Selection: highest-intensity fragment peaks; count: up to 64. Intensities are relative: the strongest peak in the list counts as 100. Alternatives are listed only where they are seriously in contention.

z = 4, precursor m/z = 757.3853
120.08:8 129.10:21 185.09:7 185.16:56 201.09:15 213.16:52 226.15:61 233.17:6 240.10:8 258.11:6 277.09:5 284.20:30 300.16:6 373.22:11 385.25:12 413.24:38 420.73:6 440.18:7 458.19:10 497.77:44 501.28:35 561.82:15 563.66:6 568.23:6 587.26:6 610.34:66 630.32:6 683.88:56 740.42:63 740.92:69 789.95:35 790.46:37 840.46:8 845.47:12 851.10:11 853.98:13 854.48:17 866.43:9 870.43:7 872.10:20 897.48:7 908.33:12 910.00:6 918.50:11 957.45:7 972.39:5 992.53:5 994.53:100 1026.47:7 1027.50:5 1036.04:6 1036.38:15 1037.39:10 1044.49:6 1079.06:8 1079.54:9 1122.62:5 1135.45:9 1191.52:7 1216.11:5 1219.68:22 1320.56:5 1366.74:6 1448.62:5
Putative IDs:
* LVAEPSGSESSM[+15.9949]EQVLFPKPGPLEPTQR, probability 0.99
PTMs: oxidation on M12 | Chemical formula: C132H212N34O45S | Calculated monoisotopic mass: 3025.5067 Da | Share of listed intensity explained: 87% | Bonds covered: 18 of 27 | Protein match: Interferon regulatory factor 9 (IRF9, Q00978) | Location: 243-270 | Neutral mass: 3025.512 Da | Stretches of unproven order: L1-V2, P5-E9, P22-L23, P25-R28
Fragment assignments: {"imm F": 120.08, "int PS": 185.09, "a2": 185.16, "int AE": 201.09, "b2": 213.16, "int PK": 226.15, "int EQ-H2O": 240.10, "int EQ": 258.11, "int M[+15.9949]E": 277.09, "b3": 284.20, "int VAE": 300.16, "int FPK": 373.22, "a4": 385.25, "b4": 413.24, "y7^2": 420.73, "int PSGSE": 458.19, "y9^2": 497.77, "y4": 501.28, "y10^2": 561.82, "y11^2": 610.34, "y5": 630.32, "y12^2": 683.88, "y13^2": 740.42, "y13^2+i": 740.92, "y14^2": 789.95, "y14^2+i": 790.46, "y7": 840.46, "y15-NH3^2": 845.47, "y15^2": 853.98, "y15^2+i": 854.48, "b9": 870.43, "y24^3": 872.10, "y8": 897.48, "y16-NH3^2": 910.00, "y16^2": 918.50, "b10": 957.45, "y9": 994.53, "b11-H2O": 1026.47, "b11": 1044.49, "y19^2": 1079.06, "y10": 1122.62, "b12": 1191.52, "y11": 1219.68, "b13": 1320.56, "y12": 1366.74, "b14": 1448.62}

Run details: Source species: Homo sapiens. Protease used: trypsin. Fragmentation technique: HCD.